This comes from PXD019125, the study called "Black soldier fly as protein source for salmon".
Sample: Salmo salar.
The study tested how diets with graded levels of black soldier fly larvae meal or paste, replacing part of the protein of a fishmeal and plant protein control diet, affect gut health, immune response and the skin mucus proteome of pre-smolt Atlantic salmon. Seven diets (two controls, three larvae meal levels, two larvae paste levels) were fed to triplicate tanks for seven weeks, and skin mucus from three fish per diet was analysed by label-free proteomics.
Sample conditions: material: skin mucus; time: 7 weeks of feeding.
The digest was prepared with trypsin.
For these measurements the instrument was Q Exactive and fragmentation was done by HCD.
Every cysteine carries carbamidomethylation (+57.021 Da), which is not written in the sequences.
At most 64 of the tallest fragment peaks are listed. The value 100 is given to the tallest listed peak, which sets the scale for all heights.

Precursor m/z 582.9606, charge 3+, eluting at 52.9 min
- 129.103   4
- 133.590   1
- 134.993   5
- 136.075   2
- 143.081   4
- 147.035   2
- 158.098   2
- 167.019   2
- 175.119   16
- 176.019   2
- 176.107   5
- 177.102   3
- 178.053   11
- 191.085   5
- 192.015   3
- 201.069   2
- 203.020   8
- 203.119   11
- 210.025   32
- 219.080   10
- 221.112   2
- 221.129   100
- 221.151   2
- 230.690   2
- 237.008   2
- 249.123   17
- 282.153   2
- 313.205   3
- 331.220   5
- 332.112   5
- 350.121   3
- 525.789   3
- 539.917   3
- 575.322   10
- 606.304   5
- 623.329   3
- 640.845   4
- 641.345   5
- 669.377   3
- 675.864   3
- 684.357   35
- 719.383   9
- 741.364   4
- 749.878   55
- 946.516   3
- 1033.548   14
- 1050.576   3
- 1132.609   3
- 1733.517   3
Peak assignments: 175.119 is y1 +R | 331.220 is y2 +R | 623.329 is y4 +YE | 1050.576 is y8 | 525.789 is y8 2+ | 575.322 is y9 2+ +V | 640.845 is y10 2+ +M | 684.357 is y11 2+ +S | 749.878 is y12 2+ +M | 249.123 is b2 +TF | 606.304 is y4-NH3 | 719.383 is y5-NH3 | 946.516 is y7-NH3 | 1033.548 is y8-NH3 | 1132.609 is y9-NH3 | 741.364 is y12-NH3 2+ | 221.129 is a2 | 191.085 is int MS-CO | 201.069 is int MS-H2O | 219.080 is int MS | 332.112 is int MSM-H2O | 350.121 is int MSM | 136.075 is Y immonium | 641.345 is y10 2+ iso1
Match: TFMSMVSNLLYERR
Confidence: secure, 99%
Other possibilities: none found
Modified residues: none; Formula: C76H123N21O22S2; Precursor error: +0.4 ppm; Intensity explained: 73%; Cleavages seen: 8 of 13; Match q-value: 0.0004; Order not shown by the fragments: T1-F2, S7-L10, Y11-E12